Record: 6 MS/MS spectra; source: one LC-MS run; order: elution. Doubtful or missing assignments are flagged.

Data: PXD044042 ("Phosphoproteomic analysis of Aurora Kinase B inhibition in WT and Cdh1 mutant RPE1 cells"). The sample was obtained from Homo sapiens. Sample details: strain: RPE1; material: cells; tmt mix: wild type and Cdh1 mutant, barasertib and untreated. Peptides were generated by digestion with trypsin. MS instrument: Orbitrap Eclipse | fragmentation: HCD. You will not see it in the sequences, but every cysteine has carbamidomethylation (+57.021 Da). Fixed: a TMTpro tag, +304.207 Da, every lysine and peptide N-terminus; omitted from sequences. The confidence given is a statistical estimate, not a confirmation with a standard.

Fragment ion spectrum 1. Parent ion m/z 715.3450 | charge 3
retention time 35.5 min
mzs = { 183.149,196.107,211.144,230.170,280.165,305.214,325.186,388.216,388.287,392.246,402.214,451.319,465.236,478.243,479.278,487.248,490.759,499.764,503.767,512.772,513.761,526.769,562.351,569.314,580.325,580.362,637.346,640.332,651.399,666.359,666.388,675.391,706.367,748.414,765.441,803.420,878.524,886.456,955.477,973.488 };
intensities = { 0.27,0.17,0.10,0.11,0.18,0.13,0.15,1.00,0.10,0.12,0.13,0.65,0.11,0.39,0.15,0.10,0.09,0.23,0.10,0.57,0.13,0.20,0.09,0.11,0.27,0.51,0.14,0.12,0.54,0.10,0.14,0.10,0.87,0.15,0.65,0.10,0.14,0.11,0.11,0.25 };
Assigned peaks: [(451.319, "y1 +K"), (580.362, "y2 +E"), (651.399, "y3 +A"), (765.441, "y4 +N"), (878.524, "y5 +L"), (392.246, "b1 +S"), (479.278, "b2 +S"), (580.325, "b3 +T"), (637.346, "b4 +G"), (562.351, "y2-H2O"), (748.414, "y4-NH3"), (706.367, "b5-H3PO4"), (803.420, "b6-H3PO4"), (183.149, "PL-CO internal"), (211.144, "PL internal"), (325.186, "PLN internal"), (305.214, "cleaved tag")]
Best match: SSTGS[+79.9663]PTS[+79.9663]PLNAEK - very likely; SSTGS[+79.9663]PT[+79.9663]SPLNAEK - long shot

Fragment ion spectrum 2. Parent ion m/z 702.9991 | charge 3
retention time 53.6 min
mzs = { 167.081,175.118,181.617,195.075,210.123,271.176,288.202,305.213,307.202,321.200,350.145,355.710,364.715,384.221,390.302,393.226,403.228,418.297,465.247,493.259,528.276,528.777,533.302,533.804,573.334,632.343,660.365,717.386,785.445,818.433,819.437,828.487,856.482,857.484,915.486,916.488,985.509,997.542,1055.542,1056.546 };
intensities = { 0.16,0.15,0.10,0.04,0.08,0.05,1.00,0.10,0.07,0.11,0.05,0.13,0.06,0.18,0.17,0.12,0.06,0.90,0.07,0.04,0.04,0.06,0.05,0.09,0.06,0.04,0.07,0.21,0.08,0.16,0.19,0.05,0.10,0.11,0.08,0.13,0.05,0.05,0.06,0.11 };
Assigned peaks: [(175.118, "y1 +R"), (288.202, "y2 +I"), (403.228, "y3 +D"), (573.334, "y5 +AV"), (660.365, "y6 +S"), (717.386, "y7 +G"), (818.433, "y8 +T"), (915.486, "y9 +P"), (418.297, "b1 +L"), (271.176, "y2-NH3"), (1055.542, "y11-H3PO4"), (528.276, "y11-H3PO4(2+)"), (785.445, "b6-H3PO4"), (856.482, "b7-H3PO4"), (390.302, "a1"), (305.213, "cleaved tag")]
Best match: LPS[+79.9663]GSGAAS[+79.9663]PTGSAVDIR - very likely; LPSGS[+79.9663]GAAS[+79.9663]PTGSAVDIR - long shot

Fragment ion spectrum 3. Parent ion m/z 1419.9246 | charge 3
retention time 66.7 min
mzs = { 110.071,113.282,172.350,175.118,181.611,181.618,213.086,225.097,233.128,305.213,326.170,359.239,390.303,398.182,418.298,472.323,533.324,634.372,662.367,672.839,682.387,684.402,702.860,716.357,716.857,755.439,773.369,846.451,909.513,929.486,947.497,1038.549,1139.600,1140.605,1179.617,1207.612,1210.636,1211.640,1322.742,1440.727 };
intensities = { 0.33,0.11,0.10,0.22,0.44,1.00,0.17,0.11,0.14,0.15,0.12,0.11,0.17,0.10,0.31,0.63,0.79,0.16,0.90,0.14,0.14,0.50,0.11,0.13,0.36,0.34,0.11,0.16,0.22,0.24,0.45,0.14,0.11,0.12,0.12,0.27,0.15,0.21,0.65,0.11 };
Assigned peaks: [(175.118, "y1 +R"), (359.239, "y3 +LA"), (472.323, "y4 +I"), (684.402, "y6 +PD"), (755.439, "y7 +A"), (418.298, "b1 +I"), (533.324, "b2 +D"), (662.367, "b3 +E"), (846.451, "b5 +PS"), (947.497, "b6 +T"), (1207.612, "b8 +PY"), (672.839, "b9(2+) +H"), (716.357, "b10(2+) +S"), (909.513, "y9-CH4SO"), (1038.549, "y10-CH4SO"), (1139.600, "y11-CH4SO"), (1210.636, "y12-CH4SO"), (1440.727, "y14-CH4SO"), (929.486, "b6-H2O"), (390.303, "a1"), (634.372, "a3"), (1179.617, "a8"), (213.086, "PD internal"), (225.097, "HS internal"), (326.170, "PDI internal"), (398.182, "PYH internal"), (110.071, "imm H"), (305.213, "cleaved tag"), (1140.605, "y11-CH4SO isotope"), (1211.640, "y12-CH4SO isotope")]
Best match: IDEPSTPYHSMM[+15.9949]GDDEDACS[+79.9663]DTEATEAM[+15.9949]APDILAR - long shot; IDEPSTPYHSM[+15.9949]MGDDEDACS[+79.9663]DTEATEAM[+15.9949]APDILAR - long shot; IDEPSTPYHSM[+15.9949]MGDDEDACSDTEAT[+79.9663]EAM[+15.9949]APDILAR - long shot; IDEPSTPYHSM[+15.9949]MGDDEDACSDT[+79.9663]EATEAM[+15.9949]APDILAR - long shot

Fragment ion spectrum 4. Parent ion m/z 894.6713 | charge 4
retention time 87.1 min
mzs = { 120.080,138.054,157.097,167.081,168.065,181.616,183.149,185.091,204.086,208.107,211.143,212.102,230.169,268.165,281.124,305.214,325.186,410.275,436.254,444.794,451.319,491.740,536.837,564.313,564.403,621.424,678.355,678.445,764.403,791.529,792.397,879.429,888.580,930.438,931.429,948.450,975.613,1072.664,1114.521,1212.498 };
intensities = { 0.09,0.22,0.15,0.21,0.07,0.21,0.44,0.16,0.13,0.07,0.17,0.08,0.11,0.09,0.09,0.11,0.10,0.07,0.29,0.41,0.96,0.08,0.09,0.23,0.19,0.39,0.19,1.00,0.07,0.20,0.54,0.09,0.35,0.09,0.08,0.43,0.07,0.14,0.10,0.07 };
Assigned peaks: [(451.319, "y1 +K"), (564.403, "y2 +I"), (621.424, "y3 +G"), (678.445, "y4 +G"), (791.529, "y5 +L"), (888.580, "y6 +P"), (444.794, "y6(2+)"), (975.613, "y7 +S"), (1072.664, "y8 +P"), (536.837, "y8(2+)"), (436.254, "b1 +M"), (564.313, "b2 +Q"), (678.355, "b3 +N"), (792.397, "b4 +N"), (879.429, "b5 +S"), (948.450, "b6-H3PO4"), (1212.498, "b8-H2O"), (764.403, "a4"), (157.097, "PS-CO internal"), (167.081, "PS-H2O internal"), (183.149, "PL-CO internal"), (185.091, "PS internal"), (211.143, "PL internal"), (212.102, "PN internal"), (268.165, "PLG internal"), (325.186, "PLGG internal"), (120.080, "imm F"), (305.214, "cleaved tag")]
Best match: MQNNSS[+79.9663]PSIS[+79.9663]PNTSFTSDGSPSPLGGIK - long shot; MQNNSS[+79.9663]PS[+79.9663]ISPNTSFTSDGSPSPLGGIK - long shot; MQNNSS[+79.9663]PSISPNTSFTSDGS[+79.9663]PSPLGGIK - long shot; MQNNSS[+79.9663]PSISPNTS[+79.9663]FTSDGSPSPLGGIK - long shot

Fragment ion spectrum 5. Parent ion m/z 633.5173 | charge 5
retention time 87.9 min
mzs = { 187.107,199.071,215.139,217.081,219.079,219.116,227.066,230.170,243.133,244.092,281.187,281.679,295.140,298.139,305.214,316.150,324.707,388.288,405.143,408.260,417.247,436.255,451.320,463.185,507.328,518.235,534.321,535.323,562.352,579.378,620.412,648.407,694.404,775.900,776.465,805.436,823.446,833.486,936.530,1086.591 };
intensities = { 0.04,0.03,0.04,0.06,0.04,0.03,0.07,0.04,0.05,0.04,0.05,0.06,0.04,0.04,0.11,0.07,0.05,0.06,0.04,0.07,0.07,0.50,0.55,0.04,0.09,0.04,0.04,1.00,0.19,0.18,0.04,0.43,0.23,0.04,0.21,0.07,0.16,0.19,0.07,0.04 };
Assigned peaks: [(451.320, "y1 +K"), (579.378, "y2 +Q"), (694.404, "y3 +D"), (823.446, "y4 +E"), (936.530, "y5 +L"), (436.255, "b1 +M"), (535.323, "b2 +V"), (648.407, "b3 +I"), (776.465, "b4 +Q"), (833.486, "b5 +G"), (562.352, "y2-NH3"), (281.679, "y2-NH3(2+)"), (805.436, "y4-H2O"), (775.900, "y11-H2O(2+)"), (1086.591, "b8-H3PO4"), (408.260, "a1"), (507.328, "a2"), (620.412, "a3"), (199.071, "TD-H2O internal"), (215.139, "LE-CO internal"), (217.081, "TD internal"), (219.079, "AM[+15.9949] internal"), (243.133, "LE internal"), (244.092, "DQ internal"), (298.139, "VTD-H2O internal"), (316.150, "VTD internal"), (405.143, "GEAM[+15.9949] internal"), (463.185, "M[+15.9949]VTD internal"), (305.214, "cleaved tag")]
Best match: MVIQGPSS[+79.9663]PQGEAM[+15.9949]VTDVLEDQK - toss-up; MVIQGPS[+79.9663]SPQGEAM[+15.9949]VTDVLEDQK - long shot; MVIQGPSSPQGEAM[+15.9949]VT[+79.9663]DVLEDQK - long shot

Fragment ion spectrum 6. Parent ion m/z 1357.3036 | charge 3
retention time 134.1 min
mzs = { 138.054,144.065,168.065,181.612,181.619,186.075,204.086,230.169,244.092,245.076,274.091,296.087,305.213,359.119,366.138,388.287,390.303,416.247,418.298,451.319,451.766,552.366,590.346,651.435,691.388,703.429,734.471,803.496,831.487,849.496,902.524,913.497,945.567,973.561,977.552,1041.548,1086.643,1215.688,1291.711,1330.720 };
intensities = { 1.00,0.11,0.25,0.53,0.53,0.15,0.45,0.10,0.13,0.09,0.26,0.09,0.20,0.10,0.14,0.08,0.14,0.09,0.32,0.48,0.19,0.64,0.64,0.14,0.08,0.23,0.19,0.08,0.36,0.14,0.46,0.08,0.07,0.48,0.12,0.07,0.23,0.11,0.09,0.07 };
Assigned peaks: [(451.319, "y1 +K"), (552.366, "y2 +T"), (651.435, "y3 +V"), (913.497, "y5 +DM[+15.9949]"), (1041.548, "y6 +Q"), (418.298, "b1 +I"), (590.346, "b3 +GD"), (703.429, "b4 +L"), (831.487, "b5 +Q"), (902.524, "b6 +A"), (973.561, "b7 +A"), (1086.643, "b8 +I"), (1215.688, "b9 +E"), (1330.720, "b10 +D"), (734.471, "y4-CH4SO"), (849.496, "y5-CH4SO"), (977.552, "y6-CH4SO"), (390.303, "a1"), (803.496, "a5"), (945.567, "a7"), (244.092, "EN internal"), (245.076, "ED internal"), (359.119, "DEN internal"), (305.213, "cleaved tag")]
Best match: IGDLQAAIEDEMESDENEDLINS[+79.9663]LQDM[+15.9949]VTK - likely; IGDLQAAIEDEMES[+79.9663]DENEDLINSLQDM[+15.9949]VTK - long shot